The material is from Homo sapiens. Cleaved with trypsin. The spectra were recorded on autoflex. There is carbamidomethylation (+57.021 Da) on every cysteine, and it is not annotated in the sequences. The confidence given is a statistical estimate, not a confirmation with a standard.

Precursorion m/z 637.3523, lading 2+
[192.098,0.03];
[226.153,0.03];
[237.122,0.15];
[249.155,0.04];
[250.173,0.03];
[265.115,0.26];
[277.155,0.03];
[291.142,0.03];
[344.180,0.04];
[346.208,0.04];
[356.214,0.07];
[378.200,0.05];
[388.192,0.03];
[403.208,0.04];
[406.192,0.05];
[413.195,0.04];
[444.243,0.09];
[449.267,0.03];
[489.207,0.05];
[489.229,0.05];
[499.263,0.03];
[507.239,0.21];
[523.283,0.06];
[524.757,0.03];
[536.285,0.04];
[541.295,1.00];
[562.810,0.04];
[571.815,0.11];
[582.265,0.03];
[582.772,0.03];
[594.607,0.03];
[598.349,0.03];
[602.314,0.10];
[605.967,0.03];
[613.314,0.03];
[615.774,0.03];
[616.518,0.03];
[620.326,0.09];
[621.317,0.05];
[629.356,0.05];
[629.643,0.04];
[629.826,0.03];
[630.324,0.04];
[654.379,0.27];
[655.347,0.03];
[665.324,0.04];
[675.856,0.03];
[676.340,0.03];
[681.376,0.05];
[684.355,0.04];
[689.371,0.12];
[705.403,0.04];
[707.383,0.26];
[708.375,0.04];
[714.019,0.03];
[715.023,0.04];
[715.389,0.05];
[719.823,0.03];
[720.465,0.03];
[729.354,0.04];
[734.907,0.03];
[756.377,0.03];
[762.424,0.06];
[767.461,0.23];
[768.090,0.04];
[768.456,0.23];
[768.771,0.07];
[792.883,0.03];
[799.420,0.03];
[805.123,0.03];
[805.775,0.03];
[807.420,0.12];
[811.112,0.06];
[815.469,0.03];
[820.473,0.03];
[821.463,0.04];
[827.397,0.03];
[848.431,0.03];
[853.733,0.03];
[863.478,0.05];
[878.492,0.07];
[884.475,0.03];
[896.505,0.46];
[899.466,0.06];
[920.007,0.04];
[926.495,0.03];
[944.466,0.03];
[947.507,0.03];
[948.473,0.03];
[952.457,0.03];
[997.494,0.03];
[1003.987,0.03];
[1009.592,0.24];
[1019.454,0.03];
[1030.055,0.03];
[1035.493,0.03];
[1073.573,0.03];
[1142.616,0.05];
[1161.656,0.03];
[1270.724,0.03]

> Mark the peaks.
444.243 is y4, 541.295 is y5 +P, 654.379 is y6 +L, 767.461 is y7 +L, 896.505 is y8 +E, 1009.592 is y9 +I, 265.115 is b2 +TY, 378.200 is b3 +I, 507.239 is b4 +E, 620.326 is b5 +L, 523.283 is y5-18, 878.492 is y8-18, 489.229 is b4-18, 602.314 is b5-18, 237.122 is a2, 277.155 is int. YI, 356.214 is int. IEL, 406.192 is int. YIE

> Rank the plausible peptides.
1. TYIELLPPAEK, 99%